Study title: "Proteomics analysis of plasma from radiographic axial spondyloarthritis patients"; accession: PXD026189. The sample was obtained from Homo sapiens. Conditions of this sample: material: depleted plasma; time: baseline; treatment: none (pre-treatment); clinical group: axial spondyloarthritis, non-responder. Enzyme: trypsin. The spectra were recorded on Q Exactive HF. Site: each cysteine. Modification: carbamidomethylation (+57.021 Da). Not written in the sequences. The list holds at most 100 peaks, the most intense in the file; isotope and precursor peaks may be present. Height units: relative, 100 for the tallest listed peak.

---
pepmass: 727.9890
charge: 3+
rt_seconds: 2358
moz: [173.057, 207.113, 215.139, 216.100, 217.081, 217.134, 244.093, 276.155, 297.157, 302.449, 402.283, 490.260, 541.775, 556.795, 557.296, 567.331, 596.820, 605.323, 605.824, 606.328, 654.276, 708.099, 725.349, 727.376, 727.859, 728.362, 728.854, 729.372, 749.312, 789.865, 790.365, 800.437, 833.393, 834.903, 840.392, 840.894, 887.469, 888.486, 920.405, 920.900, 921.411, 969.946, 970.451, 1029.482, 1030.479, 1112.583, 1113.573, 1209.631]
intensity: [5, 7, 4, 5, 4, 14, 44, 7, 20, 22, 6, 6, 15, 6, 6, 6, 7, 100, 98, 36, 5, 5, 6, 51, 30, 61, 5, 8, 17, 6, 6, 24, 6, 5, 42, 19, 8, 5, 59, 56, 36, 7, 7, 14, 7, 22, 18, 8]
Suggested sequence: GDAVCTESGW[+3.9949]RPLPSCEEK
Confidence: less likely
Alternatives: n/a
Assignments: 276.155 y(2) +EK, 749.312 y(6), 725.349 y(12)^2+, 789.865 y(13)^2+ +E, 840.392 y(14)^2+ +T, 920.405 y(15)^2+ +C, 969.946 y(16)^2+ +V, 173.057 b(2) +GD, 244.093 b(3) +A, 216.100 a(3), 790.365 y(13)^2+ M+1, 840.894 y(14)^2+ M+1, 920.900 y(15)^2+ M+1, 970.451 y(16)^2+ M+1